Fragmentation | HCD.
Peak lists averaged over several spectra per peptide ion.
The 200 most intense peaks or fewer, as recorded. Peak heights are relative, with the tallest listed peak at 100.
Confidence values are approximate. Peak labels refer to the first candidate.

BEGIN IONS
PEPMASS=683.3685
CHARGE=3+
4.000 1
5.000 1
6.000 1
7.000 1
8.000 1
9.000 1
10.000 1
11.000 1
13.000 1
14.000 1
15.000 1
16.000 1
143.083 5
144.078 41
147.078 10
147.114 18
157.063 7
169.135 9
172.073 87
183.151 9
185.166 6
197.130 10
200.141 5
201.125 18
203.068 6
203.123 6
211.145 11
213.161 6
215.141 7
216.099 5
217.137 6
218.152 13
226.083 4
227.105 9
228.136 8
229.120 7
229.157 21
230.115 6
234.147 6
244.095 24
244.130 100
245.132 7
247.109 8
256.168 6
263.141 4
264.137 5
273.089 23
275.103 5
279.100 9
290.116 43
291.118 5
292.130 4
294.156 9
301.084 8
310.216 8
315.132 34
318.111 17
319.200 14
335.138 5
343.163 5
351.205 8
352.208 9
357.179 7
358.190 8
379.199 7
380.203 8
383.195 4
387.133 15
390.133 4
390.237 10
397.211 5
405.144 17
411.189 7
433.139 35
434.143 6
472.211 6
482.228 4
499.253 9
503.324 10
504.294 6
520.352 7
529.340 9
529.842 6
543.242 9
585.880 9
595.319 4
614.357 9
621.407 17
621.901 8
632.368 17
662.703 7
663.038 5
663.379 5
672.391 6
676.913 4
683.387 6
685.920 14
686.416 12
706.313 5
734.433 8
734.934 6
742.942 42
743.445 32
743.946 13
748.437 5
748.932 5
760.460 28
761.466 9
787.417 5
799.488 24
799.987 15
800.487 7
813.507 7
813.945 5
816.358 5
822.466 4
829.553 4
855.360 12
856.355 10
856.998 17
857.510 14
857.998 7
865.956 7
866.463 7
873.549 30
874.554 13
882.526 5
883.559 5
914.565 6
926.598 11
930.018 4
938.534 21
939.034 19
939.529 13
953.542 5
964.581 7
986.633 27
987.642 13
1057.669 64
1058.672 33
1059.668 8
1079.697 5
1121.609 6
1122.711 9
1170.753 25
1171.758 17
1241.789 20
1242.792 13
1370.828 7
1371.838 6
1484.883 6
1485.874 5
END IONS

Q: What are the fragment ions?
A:
244.130 int. ATA
1057.669 y10
742.942 y14(2+)
433.139 b3-H2O
315.132 int. NEA
1058.672 y10 isotope
743.445 y14(2+) isotope
873.549 y8
760.460 y7
986.633 y9
1170.753 y11
799.488 y15(2+)
1241.789 y12
201.125 y2-NH3
147.114 y1
1171.758 y11 isotope
632.368 y6
621.407 y12(2+)
799.987 y15(2+) isotope
319.200 y3
685.920 y13(2+)
874.554 y8 isotope
743.946 y14(2+) 2nd isotope
1242.792 y12 isotope
987.642 y9 isotope
218.152 y2
686.416 y13(2+) isotope
503.324 y5
390.237 y4
529.340 y10(2+)
761.466 y7 isotope
614.357 y6-H2O
585.880 y11(2+)
1059.668 y10 2nd isotope
734.433 y14-NH3(2+)
621.901 y12(2+) isotope
245.132 int. ATA isotope
357.179 int. INE
800.487 y15(2+) 2nd isotope
1370.828 y13
434.143 b3-H2O isotope
734.934 y14-NH3(2+) isotope
1371.838 y13 isotope
1484.883 y14
529.842 y10(2+) isotope
256.168 int. AIA
1485.874 y14 isotope
264.137 a2
275.103 b2-NH3
200.141 y2-H2O
676.913 y13-H2O(2+)
292.130 b2

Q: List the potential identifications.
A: QYD(co2)INEAIALLKELATAK (very high, 99%)

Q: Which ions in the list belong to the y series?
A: y1, y2, y3, y4, y5, y6, y7, y8, y9, y10, y11, y12, y13, y14 and y15.